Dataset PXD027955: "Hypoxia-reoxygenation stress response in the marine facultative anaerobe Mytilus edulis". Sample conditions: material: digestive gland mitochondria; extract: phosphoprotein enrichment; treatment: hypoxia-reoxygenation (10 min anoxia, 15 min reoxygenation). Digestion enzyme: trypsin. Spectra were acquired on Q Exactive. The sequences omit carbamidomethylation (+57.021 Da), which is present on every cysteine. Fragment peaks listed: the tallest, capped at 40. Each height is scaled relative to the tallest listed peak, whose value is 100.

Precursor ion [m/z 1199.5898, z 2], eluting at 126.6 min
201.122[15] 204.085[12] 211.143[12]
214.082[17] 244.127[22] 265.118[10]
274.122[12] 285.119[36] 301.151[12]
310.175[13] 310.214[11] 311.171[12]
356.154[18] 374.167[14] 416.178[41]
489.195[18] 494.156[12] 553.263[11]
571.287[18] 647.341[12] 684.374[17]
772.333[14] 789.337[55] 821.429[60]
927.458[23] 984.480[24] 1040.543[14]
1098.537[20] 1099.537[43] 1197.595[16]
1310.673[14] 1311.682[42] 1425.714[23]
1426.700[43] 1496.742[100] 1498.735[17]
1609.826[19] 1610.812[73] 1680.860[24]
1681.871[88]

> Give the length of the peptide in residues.
Peptide length = 22 residues.

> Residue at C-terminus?
Lysine (K).

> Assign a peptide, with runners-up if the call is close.
SGSAADTQAIADIVNYHLNFYK
Certainty: 99%

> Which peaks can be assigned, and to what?
- b3-H2O, 214.08
- b4-H2O, 285.12
- int TQA, 301.15
- y2, 310.18
- b5-H2O, 356.15
- b5, 374.17
- int ADTQ, 416.18
- b6, 489.20
- y4, 571.29
- y5, 684.37
- b9, 789.34
- y6, 821.43
- y7, 984.48
- y8, 1098.54
- y9, 1197.60
- y10, 1310.67
- y11, 1425.71
- y12, 1496.74
- y13, 1609.83
- y14, 1680.86

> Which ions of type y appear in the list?
y2, y4, y5, y6, y7, y8, y9, y10, y11, y12, y13 and y14.

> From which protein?
Proteasome subunit beta (MEDL_34895, A0A8S3SNE4), residues 63 to 84.

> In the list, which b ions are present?
b5, b6 and b9.